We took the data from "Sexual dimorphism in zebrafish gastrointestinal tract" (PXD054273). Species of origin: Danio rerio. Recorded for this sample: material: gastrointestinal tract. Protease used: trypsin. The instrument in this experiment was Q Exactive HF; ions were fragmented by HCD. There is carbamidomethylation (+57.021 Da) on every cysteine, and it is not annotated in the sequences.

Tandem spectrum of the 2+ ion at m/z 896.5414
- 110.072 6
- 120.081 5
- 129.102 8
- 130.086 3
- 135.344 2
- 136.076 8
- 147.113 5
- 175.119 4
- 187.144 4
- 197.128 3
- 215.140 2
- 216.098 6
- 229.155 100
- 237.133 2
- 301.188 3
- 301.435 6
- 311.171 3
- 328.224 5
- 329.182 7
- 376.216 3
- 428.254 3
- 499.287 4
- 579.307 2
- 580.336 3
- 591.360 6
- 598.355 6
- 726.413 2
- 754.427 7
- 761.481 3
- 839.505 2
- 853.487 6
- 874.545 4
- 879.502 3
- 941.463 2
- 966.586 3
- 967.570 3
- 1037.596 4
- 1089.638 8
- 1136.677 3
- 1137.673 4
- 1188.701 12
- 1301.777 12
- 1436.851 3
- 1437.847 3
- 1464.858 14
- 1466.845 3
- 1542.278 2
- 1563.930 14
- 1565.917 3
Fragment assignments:
229.16,y_2 +PL
328.22,y_3 +V
216.10,b_2 +NT
329.18,b_3 +L
428.25,b_4 +V
499.29,b_5 +A
598.36,b_6 +V
839.51,b_9 +LGA
1089.64,b_11 +LH
1188.70,b_12 +V
1301.78,b_13 +L
1464.86,b_14 +Y
1563.93,b_15 +V
311.17,b_3-H2O
301.19,a_3
187.14,int. TL-CO
197.13,int. VP
215.14,int. TL
237.13,int. HV
110.07,H immonium
136.08,Y immonium
First choice: NTLVAVLGALHVLYVPL
Conf.: 0.99
Mods: none
Calculated mass: 1791.0658 Da
Mass error: +1.3 ppm
Share of listed intensity explained: 69%
Protein: Uncharacterized protein LOC767682 (sb:cb283, Q08CQ0)
Protein positions: 120-136